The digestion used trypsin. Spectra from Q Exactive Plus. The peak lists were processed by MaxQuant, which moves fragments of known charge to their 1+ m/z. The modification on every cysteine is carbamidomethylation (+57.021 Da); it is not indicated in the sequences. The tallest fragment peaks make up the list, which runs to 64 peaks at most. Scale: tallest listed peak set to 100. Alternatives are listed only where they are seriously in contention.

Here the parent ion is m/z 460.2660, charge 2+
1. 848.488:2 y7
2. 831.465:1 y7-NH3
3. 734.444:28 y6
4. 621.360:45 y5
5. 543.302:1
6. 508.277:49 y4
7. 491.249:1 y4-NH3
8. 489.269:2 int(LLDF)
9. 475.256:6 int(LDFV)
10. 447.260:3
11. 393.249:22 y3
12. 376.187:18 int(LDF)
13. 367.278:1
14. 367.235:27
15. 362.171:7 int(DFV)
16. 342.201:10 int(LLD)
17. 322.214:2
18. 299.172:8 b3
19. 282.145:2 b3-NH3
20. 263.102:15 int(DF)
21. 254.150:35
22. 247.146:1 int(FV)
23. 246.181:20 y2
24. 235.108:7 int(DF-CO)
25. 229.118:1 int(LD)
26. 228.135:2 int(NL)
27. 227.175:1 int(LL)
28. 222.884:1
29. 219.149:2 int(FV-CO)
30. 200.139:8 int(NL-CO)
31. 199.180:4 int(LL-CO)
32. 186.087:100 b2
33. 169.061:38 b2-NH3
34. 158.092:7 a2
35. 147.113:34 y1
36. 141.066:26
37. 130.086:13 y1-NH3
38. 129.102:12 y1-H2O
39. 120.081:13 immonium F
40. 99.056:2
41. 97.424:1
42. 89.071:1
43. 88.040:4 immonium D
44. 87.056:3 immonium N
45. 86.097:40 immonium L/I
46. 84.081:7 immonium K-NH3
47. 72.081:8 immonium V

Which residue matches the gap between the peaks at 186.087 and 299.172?
Observed 113.085, residue mass 113.084, matched to leucine or isoleucine (L/I).

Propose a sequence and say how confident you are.
1. ANLLDFVK | 99%